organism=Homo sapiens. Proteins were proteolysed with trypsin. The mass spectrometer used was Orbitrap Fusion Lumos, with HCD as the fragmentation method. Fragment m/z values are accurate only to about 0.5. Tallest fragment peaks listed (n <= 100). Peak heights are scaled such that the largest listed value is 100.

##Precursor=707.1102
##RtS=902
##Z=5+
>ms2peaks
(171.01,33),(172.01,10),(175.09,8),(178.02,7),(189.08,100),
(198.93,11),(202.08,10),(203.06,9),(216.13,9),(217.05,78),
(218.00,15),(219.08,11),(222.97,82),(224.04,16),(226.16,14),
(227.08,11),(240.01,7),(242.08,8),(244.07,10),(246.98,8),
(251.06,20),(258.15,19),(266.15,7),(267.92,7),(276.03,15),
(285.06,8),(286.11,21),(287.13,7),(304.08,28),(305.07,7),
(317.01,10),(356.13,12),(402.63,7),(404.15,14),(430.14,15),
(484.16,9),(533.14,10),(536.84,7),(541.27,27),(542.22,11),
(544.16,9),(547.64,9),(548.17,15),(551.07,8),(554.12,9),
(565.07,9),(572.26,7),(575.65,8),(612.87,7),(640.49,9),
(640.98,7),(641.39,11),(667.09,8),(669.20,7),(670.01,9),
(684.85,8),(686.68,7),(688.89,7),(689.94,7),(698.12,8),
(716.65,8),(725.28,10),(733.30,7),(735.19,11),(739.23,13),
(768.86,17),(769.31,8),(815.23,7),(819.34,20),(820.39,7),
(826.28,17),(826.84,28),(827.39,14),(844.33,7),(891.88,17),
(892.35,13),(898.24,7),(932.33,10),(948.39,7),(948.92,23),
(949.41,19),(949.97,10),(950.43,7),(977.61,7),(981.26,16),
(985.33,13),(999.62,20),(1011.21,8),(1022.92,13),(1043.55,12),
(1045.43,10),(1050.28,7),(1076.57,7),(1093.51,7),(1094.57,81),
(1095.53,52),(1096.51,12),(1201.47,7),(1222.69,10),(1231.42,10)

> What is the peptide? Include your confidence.
1. SESYSEDKC[Carbamidomethyl]DMDSTNMDSNLKPEEVVHKEK (confidence 0.99)

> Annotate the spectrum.
189.08 a2+, 217.05 b2+, 258.15 y2-H2O+, 276.03 y2+ or a3+, 286.11 b3-H2O+, 304.08 b3+, 404.15 y3+, 541.27 y4+, 542.22 y4+ isotope, 554.12 b5+, 640.49 y5+, 768.86 y13++, 891.88 y15++, 948.92 y16++, 999.62 y17++, 1076.57 y9-H2O+, 1094.57 y9+, 1095.53 y9+ isotope, 1201.47 b10+, 1222.69 y10+

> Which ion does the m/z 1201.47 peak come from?
m/z 1201.47 represents b10+, namely the first 10 residues (SESYSEDKCD), charge 1+.

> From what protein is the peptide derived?
Biorientation of chromosomes in cell division protein 1-like 1 (BOD1L1, Q8NFC6), residues 868 to 897.